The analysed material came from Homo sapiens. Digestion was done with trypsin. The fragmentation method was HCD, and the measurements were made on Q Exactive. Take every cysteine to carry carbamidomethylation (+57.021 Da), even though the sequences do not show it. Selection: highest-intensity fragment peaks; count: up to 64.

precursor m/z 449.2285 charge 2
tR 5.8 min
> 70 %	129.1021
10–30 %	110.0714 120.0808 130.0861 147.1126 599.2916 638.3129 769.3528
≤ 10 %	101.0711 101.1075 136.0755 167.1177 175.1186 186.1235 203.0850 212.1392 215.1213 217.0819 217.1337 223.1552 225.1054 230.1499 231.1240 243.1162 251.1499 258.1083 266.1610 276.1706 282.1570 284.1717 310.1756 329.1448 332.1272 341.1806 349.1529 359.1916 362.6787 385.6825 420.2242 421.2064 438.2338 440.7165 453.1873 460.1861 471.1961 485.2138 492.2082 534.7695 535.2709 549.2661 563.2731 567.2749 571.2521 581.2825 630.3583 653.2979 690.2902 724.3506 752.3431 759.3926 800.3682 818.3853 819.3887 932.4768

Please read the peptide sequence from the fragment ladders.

Taking the precursor at m/z 449.2285 with its charge of 2+, we get a neutral mass of 896.442 Da.

Stepping through the y ions from the C-terminus, beginning from water plus a proton (19.018):
y1 147.1126: +128.0948 = K
y2 310.1756: +163.0630 = Y
y3 438.2338: +128.0582 = Q
y4 567.2749: +129.0411 = E
y5 638.3129: +71.0380 = A
y6 769.3528: +131.0399 = M
Intact peptide (MH+) less the final y ion: 128.10 = K

For the matched peptide, KMAEQYK, the calculated mass is 896.443 Da.

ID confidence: 0.99
Marked peaks:
| m/z | ion |
|---|---|
| 129.1021 | y1-H2O |
| 769.3528 | y6 |
| 638.3129 | y5 |
| 147.1126 | y1 |
| 130.0861 | y1-NH3 |
| 310.1756 | y2 |
| 440.7165 | precursor-NH3++ |
| 136.0755 | immonium Y |
| 329.1448 | internal AEQ |
| 421.2064 | y3-NH3 |
| 567.2749 | y4 |
| 438.2338 | y3 |
| 420.2242 | y3-H2O |
| 101.0711 | immonium Q |
| 460.1861 | internal MAEQ |
| 101.1075 | a1 |
| 571.2521 | b5-NH3 |
| 332.1272 | internal MAE |
| 549.2661 | y4-H2O |
| 243.1162 | b2-NH3 |
| 492.2082 | internal AEQY |